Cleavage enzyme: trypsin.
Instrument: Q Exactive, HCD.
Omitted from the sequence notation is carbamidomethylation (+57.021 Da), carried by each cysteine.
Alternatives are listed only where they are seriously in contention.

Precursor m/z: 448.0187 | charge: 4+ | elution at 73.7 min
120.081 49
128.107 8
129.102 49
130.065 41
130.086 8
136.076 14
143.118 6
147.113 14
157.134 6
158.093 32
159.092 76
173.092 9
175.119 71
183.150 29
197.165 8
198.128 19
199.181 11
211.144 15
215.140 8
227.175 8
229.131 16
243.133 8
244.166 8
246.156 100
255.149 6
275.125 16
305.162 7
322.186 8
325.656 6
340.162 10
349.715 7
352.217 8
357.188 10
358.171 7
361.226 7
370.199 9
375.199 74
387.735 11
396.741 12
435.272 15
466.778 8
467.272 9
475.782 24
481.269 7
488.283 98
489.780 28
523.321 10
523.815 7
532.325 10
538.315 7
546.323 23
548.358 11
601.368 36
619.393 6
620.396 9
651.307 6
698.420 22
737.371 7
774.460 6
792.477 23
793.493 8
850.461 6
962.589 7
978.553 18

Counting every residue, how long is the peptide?
Residues: 15.

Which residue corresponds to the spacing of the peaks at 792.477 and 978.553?
The residue matching the gap of 186.076 is tryptophan (W), residue mass 186.079.

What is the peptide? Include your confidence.
KLLQHTAWLPLIEAR (99%)

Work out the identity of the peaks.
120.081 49 unknown
128.107 8 unknown
129.102 49 unknown
130.065 41 unknown
130.086 8 unknown
136.076 14 unknown
143.118 6 unknown
147.113 14 unknown
157.134 6 unknown
158.093 32 y1-NH3
159.092 76 immonium W
173.092 9 int TA
175.119 71 y1
183.150 29 int LP-CO
197.165 8 unknown
198.128 19 unknown
199.181 11 int LL-CO
211.144 15 int LP
215.140 8 int IE-CO
227.175 8 int LL
229.131 16 y2-NH3
243.133 8 int IE
244.166 8 unknown
246.156 100 y2
255.149 6 unknown
275.125 16 unknown
305.162 7 unknown
322.186 8 unknown
325.656 6 unknown
340.162 10 unknown
349.715 7 y6++
352.217 8 b6-H2O++
357.188 10 y3-H2O
358.171 7 y3-NH3
361.226 7 b6++
370.199 9 unknown
375.199 74 y3
387.735 11 b7-H2O++
396.741 12 b7++
435.272 15 unknown
466.778 8 unknown
467.272 9 unknown
475.782 24 unknown
481.269 7 b8-NH3++
488.283 98 y4
489.780 28 b8++
523.321 10 unknown
523.815 7 unknown
532.325 10 unknown
538.315 7 unknown
546.323 23 b9++
548.358 11 unknown
601.368 36 y5
619.393 6 unknown
620.396 9 unknown
651.307 6 unknown
698.420 22 y6
737.371 7 unknown
774.460 6 b7-H2O
792.477 23 b7
793.493 8 y7-H2O
850.461 6 unknown
962.589 7 unknown
978.553 18 b8

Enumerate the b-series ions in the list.
b6, b7, b8 and b9.